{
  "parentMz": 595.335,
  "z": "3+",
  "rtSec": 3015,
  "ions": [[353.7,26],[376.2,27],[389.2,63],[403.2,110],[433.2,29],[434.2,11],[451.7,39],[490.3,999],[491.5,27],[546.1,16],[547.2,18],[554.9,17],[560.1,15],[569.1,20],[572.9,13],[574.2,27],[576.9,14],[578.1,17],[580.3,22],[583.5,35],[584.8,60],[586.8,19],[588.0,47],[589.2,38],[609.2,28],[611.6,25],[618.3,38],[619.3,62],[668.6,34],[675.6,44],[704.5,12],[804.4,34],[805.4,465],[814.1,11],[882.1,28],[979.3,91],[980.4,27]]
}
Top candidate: (tmt)-QPPGPVPPPSLPSER (60%)
Identified fragments: 403.2 b6 2+, 451.7 b7 2+, 490.3 y9 2+, 609.2 b4, 805.4 b14 2+ or b6, 979.3 y9, 980.4 y9 isotope

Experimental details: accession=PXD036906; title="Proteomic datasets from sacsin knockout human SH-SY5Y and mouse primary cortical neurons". The biological material was derived from Mus musculus. Digest: trypsin. Dissociation method: CID. Fragment tolerance: 0.5 m/z.